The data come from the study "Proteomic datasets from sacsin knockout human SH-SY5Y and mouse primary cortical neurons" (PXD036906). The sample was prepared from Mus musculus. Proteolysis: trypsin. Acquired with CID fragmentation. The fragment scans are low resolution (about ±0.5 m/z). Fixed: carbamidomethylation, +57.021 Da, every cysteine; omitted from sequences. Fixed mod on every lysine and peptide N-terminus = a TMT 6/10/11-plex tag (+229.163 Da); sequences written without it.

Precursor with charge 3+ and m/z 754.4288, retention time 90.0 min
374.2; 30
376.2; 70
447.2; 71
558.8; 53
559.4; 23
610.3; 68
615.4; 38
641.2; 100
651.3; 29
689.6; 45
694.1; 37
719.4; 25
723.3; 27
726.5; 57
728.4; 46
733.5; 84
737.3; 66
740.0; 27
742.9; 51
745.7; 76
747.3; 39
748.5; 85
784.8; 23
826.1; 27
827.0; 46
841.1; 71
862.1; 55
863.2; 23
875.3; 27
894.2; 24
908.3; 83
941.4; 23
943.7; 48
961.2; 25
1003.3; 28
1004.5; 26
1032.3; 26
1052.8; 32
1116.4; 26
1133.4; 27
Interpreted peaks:
mz,ion
376.2,y1
447.2,y2
610.3,y3
747.3,y4
374.2,y4++
961.2,y6
1032.3,y7
694.1,y10++
875.3,b6
1003.3,b7
1116.4,b8
558.8,b8++
615.4,b9++
651.3,b10++
826.1,b13++
908.3,b14++
943.7,b15++
748.5,p-H2O+++
Call: LQAFADQLIAVDHYAK, secure, 99%
Modifications: only the fixed ones
Molecular formula: C99[13C]8H167N23[15N]2O28
Mass error: +1.1 ppm
Explained intensity: 45%
From protein: Spectrin alpha chain, non-erythrocytic 1 (Sptan1, P16546)
Residues: 1504-1519
Taxon: Mus musculus
Neutral mass: 2260.265 Da